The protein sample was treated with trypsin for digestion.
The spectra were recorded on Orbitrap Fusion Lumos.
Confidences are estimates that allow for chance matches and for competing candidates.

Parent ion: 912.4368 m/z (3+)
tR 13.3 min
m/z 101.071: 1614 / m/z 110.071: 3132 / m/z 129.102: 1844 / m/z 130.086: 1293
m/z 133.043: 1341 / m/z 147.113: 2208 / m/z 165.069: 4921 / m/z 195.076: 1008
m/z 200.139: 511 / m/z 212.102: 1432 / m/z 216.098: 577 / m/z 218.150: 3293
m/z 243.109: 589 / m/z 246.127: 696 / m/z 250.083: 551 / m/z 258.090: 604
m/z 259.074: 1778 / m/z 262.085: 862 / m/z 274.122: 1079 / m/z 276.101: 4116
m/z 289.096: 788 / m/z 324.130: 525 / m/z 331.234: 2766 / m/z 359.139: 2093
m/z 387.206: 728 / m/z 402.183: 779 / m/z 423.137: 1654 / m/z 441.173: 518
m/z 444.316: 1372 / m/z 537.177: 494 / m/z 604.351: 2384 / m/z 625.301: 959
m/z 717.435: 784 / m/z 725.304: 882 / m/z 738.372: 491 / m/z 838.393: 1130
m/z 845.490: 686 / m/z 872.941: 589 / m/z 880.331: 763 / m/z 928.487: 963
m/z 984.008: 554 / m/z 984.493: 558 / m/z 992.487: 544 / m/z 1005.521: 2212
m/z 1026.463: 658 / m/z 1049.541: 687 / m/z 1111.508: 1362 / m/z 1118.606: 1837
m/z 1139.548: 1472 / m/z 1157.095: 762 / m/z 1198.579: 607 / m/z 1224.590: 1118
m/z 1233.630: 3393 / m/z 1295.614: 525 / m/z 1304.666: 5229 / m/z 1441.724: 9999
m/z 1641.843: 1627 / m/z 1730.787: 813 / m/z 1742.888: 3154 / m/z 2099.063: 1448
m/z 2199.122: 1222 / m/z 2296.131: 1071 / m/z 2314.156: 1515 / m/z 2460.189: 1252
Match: M[Oxidation]QM[Oxidation]NTNQLTSIHADLC[Carbamidomethyl]QLC[Carbamidomethyl]LLAK - 99%
Cleavages seen: 19 of 22
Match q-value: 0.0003
Neutral mass: 2734.289 Da
Residues whose order the peaks leave open: M1-Q2, N6-Q7, S10-I11
Ion assignments: y12 at 1441.724, y11 at 1304.666, b2 at 276.101, y10 at 1233.630, y2 at 218.150, y15 at 1742.888, immonium H at 110.071, y3 at 331.234, y5 at 604.351, y8 at 1005.521, y1 at 147.113, b3-CH4SO at 359.139, y1-H2O at 129.102, y9 at 1118.606, b2-NH3 at 259.074, b3 at 423.137, y14 at 1641.843, immonium Q at 101.071, b2-CH4SO at 212.102, y4 at 444.316, immonium C(cam) at 133.043, y1-NH3 at 130.086, y21 at 2460.189, y19 at 2199.122, internal-LC[Carbamidomethyl] at 274.122, y20-NH3 at 2296.131, y16^2 at 928.487, internal-M[Oxidation]N at 262.085, b15 at 1730.787, internal-C[Carbamidomethyl]Q at 289.096, y6 at 717.435, internal-LC[Carbamidomethyl]Q at 402.183, b7 at 880.331, y20^2 at 1157.095, internal-LC[Carbamidomethyl]L at 387.206, internal-LC[Carbamidomethyl]-CO at 246.127, y18^2 at 1049.541, y7 at 845.490, b2-H2O at 258.090, internal-NQ at 243.109, internal-NT at 216.098, y17-NH3^2 at 984.008, internal-HAD at 324.130, y2-H2O at 200.139, b4 at 537.177